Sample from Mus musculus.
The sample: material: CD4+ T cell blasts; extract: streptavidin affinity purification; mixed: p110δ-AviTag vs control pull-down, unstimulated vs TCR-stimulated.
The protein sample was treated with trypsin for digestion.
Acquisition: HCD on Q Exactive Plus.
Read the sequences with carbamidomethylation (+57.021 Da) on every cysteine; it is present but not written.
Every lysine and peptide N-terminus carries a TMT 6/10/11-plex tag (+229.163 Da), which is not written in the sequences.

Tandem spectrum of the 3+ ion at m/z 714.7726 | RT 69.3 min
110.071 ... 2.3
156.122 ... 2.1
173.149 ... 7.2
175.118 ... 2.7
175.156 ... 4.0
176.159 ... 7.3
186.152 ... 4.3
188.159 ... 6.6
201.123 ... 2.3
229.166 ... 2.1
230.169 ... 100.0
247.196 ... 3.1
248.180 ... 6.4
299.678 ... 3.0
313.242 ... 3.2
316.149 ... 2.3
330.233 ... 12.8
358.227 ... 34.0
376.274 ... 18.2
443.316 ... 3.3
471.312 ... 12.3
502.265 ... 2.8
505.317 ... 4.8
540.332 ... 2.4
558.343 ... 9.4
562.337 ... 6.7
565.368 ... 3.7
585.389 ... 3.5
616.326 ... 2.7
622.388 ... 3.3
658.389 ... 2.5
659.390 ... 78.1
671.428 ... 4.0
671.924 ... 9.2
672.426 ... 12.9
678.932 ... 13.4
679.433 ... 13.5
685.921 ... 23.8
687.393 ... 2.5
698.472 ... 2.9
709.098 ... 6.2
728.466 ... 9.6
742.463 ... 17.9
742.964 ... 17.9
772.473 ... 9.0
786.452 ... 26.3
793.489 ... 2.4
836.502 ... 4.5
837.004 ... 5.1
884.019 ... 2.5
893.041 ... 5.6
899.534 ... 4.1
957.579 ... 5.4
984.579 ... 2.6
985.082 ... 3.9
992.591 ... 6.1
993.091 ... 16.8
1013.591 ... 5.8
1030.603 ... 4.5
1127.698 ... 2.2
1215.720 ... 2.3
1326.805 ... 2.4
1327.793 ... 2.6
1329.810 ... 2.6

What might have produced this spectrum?
QLSLDINKLPGEK
Reliability: 99%
Could also be: none found

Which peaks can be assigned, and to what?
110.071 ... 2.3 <?>
156.122 ... 2.1 <?>
173.149 ... 7.2 <?>
175.118 ... 2.7 <?>
175.156 ... 4.0 <?>
176.159 ... 7.3 <?>
186.152 ... 4.3 <?>
188.159 ... 6.6 <?>
201.123 ... 2.3 <int. LS>
229.166 ... 2.1 <?>
230.169 ... 100.0 <cleaved tag>
247.196 ... 3.1 <?>
248.180 ... 6.4 <?>
299.678 ... 3.0 <?>
313.242 ... 3.2 <?>
316.149 ... 2.3 <int. SLD>
330.233 ... 12.8 <a1>
358.227 ... 34.0 <b1>
376.274 ... 18.2 <y1>
443.316 ... 3.3 <a2>
471.312 ... 12.3 <b2>
502.265 ... 2.8 <?>
505.317 ... 4.8 <y2>
540.332 ... 2.4 <b3-H2O>
558.343 ... 9.4 <b3>
562.337 ... 6.7 <y3>
565.368 ... 3.7 <y6++>
585.389 ... 3.5 <int. INK>
616.326 ... 2.7 <?>
622.388 ... 3.3 <y7++>
658.389 ... 2.5 <?>
659.390 ... 78.1 <y4>
671.428 ... 4.0 <b4>
671.924 ... 9.2 <?>
672.426 ... 12.9 <?>
678.932 ... 13.4 <y8++>
679.433 ... 13.5 <y8++ M+1>
685.921 ... 23.8 <b8++>
687.393 ... 2.5 <?>
698.472 ... 2.9 <int. INKL>
709.098 ... 6.2 <precursor-NH3+++>
728.466 ... 9.6 <?>
742.463 ... 17.9 <b9++>
742.964 ... 17.9 <b9++ M+1>
772.473 ... 9.0 <y5>
786.452 ... 26.3 <b5>
793.489 ... 2.4 <?>
836.502 ... 4.5 <y11++>
837.004 ... 5.1 <y11++ M+1>
884.019 ... 2.5 <b12++>
893.041 ... 5.6 <y12++>
899.534 ... 4.1 <b6>
957.579 ... 5.4 <?>
984.579 ... 2.6 <?>
985.082 ... 3.9 <?>
992.591 ... 6.1 <?>
993.091 ... 16.8 <?>
1013.591 ... 5.8 <?>
1030.603 ... 4.5 <?>
1127.698 ... 2.2 <?>
1215.720 ... 2.3 <?>
1326.805 ... 2.4 <?>
1327.793 ... 2.6 <?>
1329.810 ... 2.6 <?>

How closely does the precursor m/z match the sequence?
With a calculated m/z of 714.7749, the error comes to -3.2 ppm.

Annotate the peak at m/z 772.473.
Assignment for m/z 772.473: y5, i.e. the last 5 residues (LPGEK), charge 1+.